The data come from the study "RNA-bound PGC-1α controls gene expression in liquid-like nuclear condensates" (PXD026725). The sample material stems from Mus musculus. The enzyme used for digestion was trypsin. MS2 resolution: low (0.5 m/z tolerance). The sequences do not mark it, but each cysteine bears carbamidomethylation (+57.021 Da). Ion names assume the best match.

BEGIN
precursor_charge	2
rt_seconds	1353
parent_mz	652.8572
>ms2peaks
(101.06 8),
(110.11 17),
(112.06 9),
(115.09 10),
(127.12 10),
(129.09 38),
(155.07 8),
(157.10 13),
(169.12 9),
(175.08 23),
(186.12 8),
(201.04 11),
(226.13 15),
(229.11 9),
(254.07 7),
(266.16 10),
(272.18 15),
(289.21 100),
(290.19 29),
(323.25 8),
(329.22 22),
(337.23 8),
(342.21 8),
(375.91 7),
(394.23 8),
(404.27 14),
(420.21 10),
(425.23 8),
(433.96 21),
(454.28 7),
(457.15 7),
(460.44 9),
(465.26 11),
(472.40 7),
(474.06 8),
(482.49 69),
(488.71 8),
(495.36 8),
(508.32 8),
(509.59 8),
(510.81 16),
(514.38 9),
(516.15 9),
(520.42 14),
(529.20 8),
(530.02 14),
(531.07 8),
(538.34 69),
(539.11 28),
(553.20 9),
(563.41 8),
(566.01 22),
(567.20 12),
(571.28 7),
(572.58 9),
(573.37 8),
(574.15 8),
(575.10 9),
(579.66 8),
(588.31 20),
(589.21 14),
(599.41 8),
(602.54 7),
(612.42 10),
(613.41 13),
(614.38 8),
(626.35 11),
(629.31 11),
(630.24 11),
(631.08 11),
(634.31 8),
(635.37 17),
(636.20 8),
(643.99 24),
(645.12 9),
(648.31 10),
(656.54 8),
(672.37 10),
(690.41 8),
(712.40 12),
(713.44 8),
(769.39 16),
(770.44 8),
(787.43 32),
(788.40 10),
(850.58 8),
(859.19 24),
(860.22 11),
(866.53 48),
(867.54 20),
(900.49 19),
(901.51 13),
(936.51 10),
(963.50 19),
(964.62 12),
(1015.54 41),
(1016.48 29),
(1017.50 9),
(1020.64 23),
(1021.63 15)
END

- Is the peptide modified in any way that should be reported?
  None to report.

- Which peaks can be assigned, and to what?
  {"y1 +R": 175.08, "y3 +PG": 329.22, "y4 +K": 457.15, "y5 +G": 514.38, "y7 +PT": 712.40, "y8 +G": 769.39, "y9 +P": 866.53, "y9++": 433.96, "y10 +P": 963.50, "y10++": 482.49, "y11 +G": 1020.64, "y11++": 510.81, "b2 +GV": 157.10, "b4 +QG": 342.21, "b8": 690.41, "b8-H2O": 672.37, "a2": 129.09, "a6": 508.32, "parent-H2O++": 643.99, "y8 M+1": 770.44, "y9 M+1": 867.54, "y10 M+1": 964.62, "y11 M+1": 1021.63}

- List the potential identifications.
  GVQGPPGPTGKPGR
Posterior probability: 99%

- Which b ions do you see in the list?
  b2, b4 and b8.

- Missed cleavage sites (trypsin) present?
  Count: 0.

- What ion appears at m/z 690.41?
  For m/z 690.41, the assignment is b8: the first 8 residues (GVQGPPGP), charge 1+.